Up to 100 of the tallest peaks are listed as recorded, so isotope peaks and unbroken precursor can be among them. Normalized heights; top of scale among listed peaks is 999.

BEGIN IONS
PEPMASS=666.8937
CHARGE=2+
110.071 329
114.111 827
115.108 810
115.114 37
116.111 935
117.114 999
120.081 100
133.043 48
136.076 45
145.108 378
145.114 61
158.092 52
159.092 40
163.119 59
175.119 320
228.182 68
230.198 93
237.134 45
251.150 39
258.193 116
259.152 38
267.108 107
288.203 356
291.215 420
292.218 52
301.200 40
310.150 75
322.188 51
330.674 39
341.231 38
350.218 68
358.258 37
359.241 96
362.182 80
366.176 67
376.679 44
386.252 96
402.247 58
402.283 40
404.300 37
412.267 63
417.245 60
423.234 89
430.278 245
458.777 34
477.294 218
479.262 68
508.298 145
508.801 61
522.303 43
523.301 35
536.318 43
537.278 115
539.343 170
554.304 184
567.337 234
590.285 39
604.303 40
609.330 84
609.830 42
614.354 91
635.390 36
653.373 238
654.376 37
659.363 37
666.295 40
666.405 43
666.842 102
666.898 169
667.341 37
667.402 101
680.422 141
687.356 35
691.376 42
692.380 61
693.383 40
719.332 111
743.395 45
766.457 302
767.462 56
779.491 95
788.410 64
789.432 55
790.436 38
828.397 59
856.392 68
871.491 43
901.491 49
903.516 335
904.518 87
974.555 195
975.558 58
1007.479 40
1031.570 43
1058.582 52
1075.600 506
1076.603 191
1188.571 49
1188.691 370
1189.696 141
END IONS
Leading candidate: (+144.10)-ITAHLVHELR (99%)
Mods: an iTRAQ 4-plex tag on the N-terminus; Calculated monoisotopic mass: 1331.7796 Da; Error: -5.0 ppm; Bonds covered: 9 of 9; Protein match: 3-ketoacyl-CoA thiolase, mitochondrial (Acaa2, Q8BWT1); Residues: 361-370; Protein's organism: Mus musculus; Neutral mass: 1331.773 Da
Peak identities: {"110.071": "imm H", "114.111": "reporter ion", "115.108": "reporter ion", "115.114": "reporter ion", "116.111": "reporter ion", "117.114": "reporter ion", "145.108": "cleaved tag", "158.092": "y1-NH3", "175.119": "y1", "230.198": "a1", "237.134": "internal VH", "251.150": "internal HL", "258.193": "b1", "267.108": "internal HE", "288.203": "y2", "310.150": "internal TAH", "322.188": "internal AHL", "341.231": "b2-H2O", "350.218": "internal HLV", "359.241": "b2", "366.176": "internal VHE", "402.283": "a3", "412.267": "b3-H2O", "417.245": "y3", "423.234": "internal TAHL", "430.278": "b3", "458.777": "b7++", "479.262": "y8-NH3++", "537.278": "y4-NH3", "539.343": "a4", "554.304": "y4", "567.337": "b4", "653.373": "y5", "654.376": "y5 isotope", "666.898": "precursor++", "667.402": "precursor++ isotope", "680.422": "b5", "766.457": "y6", "767.462": "y6 isotope", "779.491": "b6", "903.516": "y7", "904.518": "y7 isotope", "974.555": "y8", "975.558": "y8 isotope", "1058.582": "y9-NH3", "1075.600": "y9", "1076.603": "y9 isotope"}

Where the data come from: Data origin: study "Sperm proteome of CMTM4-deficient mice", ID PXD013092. The sample originates from Mus musculus. The protease used was trypsin. The experiment used Q Exactive as its mass spectrometer.